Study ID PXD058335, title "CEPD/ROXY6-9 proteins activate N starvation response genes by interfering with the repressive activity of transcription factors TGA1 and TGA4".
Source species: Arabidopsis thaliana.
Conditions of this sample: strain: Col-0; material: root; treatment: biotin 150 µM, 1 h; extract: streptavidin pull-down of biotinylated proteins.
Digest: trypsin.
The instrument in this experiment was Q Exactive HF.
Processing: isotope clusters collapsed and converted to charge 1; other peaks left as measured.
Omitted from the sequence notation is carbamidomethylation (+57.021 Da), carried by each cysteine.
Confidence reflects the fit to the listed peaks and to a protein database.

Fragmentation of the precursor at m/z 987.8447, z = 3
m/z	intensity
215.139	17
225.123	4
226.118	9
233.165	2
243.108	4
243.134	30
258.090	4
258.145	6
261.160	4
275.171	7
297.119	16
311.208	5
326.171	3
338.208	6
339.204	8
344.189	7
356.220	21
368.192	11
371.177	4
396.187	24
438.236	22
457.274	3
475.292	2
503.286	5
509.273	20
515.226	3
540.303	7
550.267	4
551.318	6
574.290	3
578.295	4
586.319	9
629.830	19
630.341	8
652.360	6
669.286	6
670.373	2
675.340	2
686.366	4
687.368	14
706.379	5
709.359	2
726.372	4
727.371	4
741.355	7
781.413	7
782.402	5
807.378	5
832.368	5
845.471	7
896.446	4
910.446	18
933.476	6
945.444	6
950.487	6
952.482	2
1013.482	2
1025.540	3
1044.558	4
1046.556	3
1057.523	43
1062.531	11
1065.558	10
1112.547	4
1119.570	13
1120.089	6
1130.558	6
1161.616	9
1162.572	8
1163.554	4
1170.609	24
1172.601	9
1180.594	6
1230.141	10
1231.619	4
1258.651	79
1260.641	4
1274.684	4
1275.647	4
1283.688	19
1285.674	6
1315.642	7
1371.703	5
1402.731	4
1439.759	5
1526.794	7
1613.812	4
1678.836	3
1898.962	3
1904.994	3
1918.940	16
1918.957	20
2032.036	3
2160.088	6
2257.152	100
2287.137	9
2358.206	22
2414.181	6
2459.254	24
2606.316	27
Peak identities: no assignments
First choice: unknown
Measured neutral mass: 2960.512 Da